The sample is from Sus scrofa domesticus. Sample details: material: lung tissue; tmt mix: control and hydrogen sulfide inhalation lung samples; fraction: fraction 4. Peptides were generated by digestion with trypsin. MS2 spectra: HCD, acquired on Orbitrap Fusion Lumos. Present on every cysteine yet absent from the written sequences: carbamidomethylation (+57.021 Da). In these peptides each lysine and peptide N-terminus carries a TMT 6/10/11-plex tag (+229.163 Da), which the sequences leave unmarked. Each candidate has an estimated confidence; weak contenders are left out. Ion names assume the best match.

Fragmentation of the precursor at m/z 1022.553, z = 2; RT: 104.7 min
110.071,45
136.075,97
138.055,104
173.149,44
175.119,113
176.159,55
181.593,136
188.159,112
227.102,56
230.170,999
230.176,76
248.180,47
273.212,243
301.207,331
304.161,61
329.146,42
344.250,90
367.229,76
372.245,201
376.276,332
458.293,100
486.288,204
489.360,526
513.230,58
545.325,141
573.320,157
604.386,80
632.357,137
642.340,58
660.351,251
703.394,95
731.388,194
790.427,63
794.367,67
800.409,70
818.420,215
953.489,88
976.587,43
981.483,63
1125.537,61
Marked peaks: {"376.276": "y1 +K", "489.360": "y2 +L", "604.386": "y3 +D", "976.587": "y7", "301.207": "b1 +A", "372.245": "b2 +A", "486.288": "b3 +N", "573.320": "b4 +S", "660.351": "b5 +S", "731.388": "b6 +A", "818.420": "b7 +S", "981.483": "b8 +Y", "1125.537": "b10 +SG", "642.340": "b5-H2O", "800.409": "b7-H2O", "273.212": "a1", "344.250": "a2", "458.293": "a3", "545.325": "a4", "632.357": "a5", "703.394": "a6", "790.427": "a7", "953.489": "a8", "136.075": "Y immonium", "230.170": "intact tag"}
Matches:
#1 AANSSASYSGTTLDLK [very strong]
Modifications: only the fixed ones | Chemical formula: C82[13C]8H148N20[15N]2O31 | Calculated monoisotopic mass: 2043.0890 Da | Matched intensity: 82% | Backbone bonds with an ion: 13 of 15 | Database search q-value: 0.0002 | Precursor neutral mass: 2043.091 Da | Stretches of unproven order: T11-L13